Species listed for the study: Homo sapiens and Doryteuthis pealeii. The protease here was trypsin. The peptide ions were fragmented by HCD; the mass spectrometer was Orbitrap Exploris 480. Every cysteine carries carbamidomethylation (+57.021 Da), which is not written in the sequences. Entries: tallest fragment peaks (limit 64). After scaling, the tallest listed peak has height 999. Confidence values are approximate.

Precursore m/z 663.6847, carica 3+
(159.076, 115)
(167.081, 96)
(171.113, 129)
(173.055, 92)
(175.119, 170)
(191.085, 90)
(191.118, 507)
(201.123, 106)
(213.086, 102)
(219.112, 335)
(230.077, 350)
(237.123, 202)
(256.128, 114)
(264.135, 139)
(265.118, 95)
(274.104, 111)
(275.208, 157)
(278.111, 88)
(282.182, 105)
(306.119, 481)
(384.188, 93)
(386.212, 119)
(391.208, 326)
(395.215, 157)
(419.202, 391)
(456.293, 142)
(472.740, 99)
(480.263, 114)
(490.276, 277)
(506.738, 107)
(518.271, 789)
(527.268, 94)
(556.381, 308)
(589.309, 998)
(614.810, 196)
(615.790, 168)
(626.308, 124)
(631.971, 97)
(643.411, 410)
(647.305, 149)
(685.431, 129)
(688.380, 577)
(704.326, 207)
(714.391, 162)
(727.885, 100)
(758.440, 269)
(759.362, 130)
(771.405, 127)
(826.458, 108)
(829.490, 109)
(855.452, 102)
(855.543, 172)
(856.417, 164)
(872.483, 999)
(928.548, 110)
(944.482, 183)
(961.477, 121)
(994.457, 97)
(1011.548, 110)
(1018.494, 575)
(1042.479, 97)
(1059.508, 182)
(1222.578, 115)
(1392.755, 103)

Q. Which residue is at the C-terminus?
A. Residue: lysine (K).

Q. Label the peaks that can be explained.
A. int. TG at 159.076 | int. VA at 171.113 | int. GD at 173.055 | int. VT at 201.123 | int. ND at 230.077 | int. SPA at 256.128 | int. TGD at 274.104 | y2 at 275.208 | int. PAL at 282.182 | b3 at 306.119 | b8-H2O++ at 386.212 | a4 at 391.208 | b8++ at 395.215 | b4 at 419.202 | a5 at 490.276 | b5 at 518.271 | y5 at 556.381 | b6 at 589.309 | y6 at 643.411 | b7 at 688.380 | y15-NH3++ at 727.885 | y7 at 758.440 | y8-NH3 at 855.452 | y8 at 872.483 | b10 at 961.477 | y10-NH3 at 1011.548 | b11 at 1018.494

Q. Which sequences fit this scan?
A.
- [Gln->pyro-Glu]-QGHIVAVTGDGVNDSPALKK	0.99

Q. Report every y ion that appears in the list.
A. y2, y5, y6, y7 and y8.